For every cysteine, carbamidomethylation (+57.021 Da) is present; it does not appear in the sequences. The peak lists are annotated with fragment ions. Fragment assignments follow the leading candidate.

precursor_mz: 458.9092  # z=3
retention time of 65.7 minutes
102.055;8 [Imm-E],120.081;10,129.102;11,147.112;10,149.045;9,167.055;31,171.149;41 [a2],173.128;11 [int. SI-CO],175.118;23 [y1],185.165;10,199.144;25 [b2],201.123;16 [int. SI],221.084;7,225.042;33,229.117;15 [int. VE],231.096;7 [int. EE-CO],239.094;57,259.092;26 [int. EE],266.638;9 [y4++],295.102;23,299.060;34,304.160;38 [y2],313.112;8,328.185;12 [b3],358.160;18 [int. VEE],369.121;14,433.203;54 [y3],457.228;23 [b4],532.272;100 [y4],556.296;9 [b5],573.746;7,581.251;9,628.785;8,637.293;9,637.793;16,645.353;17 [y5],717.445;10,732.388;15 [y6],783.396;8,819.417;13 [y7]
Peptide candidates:
- VVEEVSSIVEER (0.99)
PTMs: none; Matched intensity: 60%; Backbone bonds with an ion: 10 of 11; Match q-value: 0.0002; Protein match: Geranylgeranyl diphosphate synthase (AXG93_2253s1070, A0A176VUZ2); Location: 176-187; Protein's organism: Marchantia polymorpha

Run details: Organism: Marchantia polymorpha. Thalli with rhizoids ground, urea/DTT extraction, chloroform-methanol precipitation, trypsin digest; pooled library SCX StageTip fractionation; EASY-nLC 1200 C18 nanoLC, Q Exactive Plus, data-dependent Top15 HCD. Sample conditions: run type: fraction series; material: thallus with rhizoids; pooled conditions: Tak-1, Tak-2, Mpfer-1, Mpmri-1; extract: strong cation exchange fractionation; fraction: SCX fraction 5. Protease used: trypsin. Mass spectrometer Q Exactive Plus, fragmentation HCD.